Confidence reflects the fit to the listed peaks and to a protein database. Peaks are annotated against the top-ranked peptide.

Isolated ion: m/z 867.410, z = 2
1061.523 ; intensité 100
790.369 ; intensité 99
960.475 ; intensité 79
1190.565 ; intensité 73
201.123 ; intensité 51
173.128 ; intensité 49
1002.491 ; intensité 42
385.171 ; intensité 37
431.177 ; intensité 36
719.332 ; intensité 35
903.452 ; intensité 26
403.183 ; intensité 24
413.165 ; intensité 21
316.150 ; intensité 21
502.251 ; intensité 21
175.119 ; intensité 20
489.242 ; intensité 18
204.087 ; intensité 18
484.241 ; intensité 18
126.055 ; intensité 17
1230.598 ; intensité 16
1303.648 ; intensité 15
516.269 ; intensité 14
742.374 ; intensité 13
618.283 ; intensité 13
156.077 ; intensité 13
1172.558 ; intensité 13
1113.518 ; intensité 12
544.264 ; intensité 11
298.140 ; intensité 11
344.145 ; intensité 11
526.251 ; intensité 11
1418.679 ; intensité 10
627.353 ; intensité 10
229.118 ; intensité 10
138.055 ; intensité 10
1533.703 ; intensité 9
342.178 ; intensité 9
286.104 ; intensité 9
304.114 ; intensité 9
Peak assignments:
- y1, 175.119
- y4, 489.242
- y5, 618.283
- y6, 719.332
- y7, 790.369
- y8, 903.452
- y9, 960.475
- y10, 1061.523
- y11, 1190.565
- y12, 1303.648
- y13, 1418.679
- y14, 1533.703
- b2, 201.123
- b3, 316.150
- b4, 431.177
- b5, 544.264
- y11-18, 1172.558
- b3-18, 298.140
- b4-18, 413.165
- b5-18, 526.251
- a2, 173.128
- a4, 403.183
- a5, 516.269
- LD internal, 229.118
- LDD internal, 344.145
Peptide: SLDDLETGIATENAER
Assignment confidence: confident, 99%
Other possibilities: n/a
PTMs: none | Molecular formula: C70H116N20O31 | Theoretical neutral mass: 1732.8115 Da | Intensity explained: 76% | Protein match: Beta giardin (A0A3G9K727) | Location: 128-143 | Taxon: Giardia intestinalis | Neutral mass: 1732.805 Da | Order not shown by the fragments: S1-L2, N13-E15

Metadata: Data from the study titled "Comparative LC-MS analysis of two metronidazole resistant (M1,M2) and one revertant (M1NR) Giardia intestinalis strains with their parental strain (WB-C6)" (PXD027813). The sample is from Giardia lamblia ATCC 50803. Recorded for this sample: material: trophozoite cells; medium: TYI-S-33; strain: WB-C6; genotype: parental, metronidazole sensitive. The peptides come from proteins digested with trypsin. Fragmentation was carried out by HCD, with Q Exactive Plus as the instrument.